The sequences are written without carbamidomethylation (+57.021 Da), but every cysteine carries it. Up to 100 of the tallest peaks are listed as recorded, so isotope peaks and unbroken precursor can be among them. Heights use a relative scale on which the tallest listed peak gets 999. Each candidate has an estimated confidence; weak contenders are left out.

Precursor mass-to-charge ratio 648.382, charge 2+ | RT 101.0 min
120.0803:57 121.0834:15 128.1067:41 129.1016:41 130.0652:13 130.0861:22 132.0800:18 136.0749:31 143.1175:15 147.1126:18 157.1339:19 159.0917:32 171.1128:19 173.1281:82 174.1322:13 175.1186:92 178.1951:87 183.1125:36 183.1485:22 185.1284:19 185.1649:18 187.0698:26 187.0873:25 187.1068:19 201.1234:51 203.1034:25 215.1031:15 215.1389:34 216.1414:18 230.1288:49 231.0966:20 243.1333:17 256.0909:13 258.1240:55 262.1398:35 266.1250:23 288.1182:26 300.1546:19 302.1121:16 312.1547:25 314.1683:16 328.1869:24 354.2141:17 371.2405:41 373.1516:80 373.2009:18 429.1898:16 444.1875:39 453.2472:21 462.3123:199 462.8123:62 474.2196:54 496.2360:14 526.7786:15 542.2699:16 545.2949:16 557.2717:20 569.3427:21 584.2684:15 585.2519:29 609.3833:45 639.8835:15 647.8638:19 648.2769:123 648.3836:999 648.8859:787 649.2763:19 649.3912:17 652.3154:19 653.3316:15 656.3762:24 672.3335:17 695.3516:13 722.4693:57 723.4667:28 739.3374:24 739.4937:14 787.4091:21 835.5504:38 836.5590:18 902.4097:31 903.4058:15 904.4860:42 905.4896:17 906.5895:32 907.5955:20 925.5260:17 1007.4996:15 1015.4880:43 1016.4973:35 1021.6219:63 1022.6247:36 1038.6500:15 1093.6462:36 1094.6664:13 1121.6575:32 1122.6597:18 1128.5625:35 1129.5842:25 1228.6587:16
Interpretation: AWDALIVRPVR
ID confidence: near certain
Modified residues: none | Elemental formula: C60H98N18O14 | Explained intensity: 62% | From protein: ADP-dependent glucokinase (ADPGK, Q9BRR6) | Residues: 60-70 | Neutral mass: 1294.749 Da | Order taken from the database: A1-W2, I6-R8, P9-V10
Fragment assignments:
y(1)+	175.1186
y(3)+	371.2405
y(6)+	739.4937
y(8)++	462.3123
y(9)+	1038.6500
b(2)+	258.1240
b(3)+	373.1516
b(4)+	444.1875
b(5)+	557.2717
b(8)+	925.5260
b(10)+	1121.6575
y(3)-NH3+	354.2141
y(5)-NH3+	609.3833
y(6)-NH3+	722.4693
y(7)-NH3+	835.5504
y(8)-NH3+	906.5895
y(9)-NH3+	1021.6219
a(2)+	230.1288
a(10)+	1093.6462
parent++	648.3836
int. DAL	300.1546
Imm-W	159.0917
y(8)++ isotope	462.8123
parent++ isotope	648.8859
parent++ 2nd isotope	649.3912
y(6)-NH3+ isotope	723.4667
y(7)-NH3+ isotope	836.5590
y(8)-NH3+ isotope	907.5955
y(9)-NH3+ isotope	1022.6247
b(10)+ isotope	1122.6597

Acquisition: Sample species: Homo sapiens. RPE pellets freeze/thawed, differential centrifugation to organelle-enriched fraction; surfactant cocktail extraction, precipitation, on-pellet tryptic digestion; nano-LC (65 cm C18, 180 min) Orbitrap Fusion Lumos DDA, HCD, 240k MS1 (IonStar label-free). Sample details: material: retinal pigment epithelium, organelle-enriched fraction; clinical group: early AMD (Minnesota Grading System stage 2). Protease: trypsin. Source instrument: Orbitrap Fusion Lumos.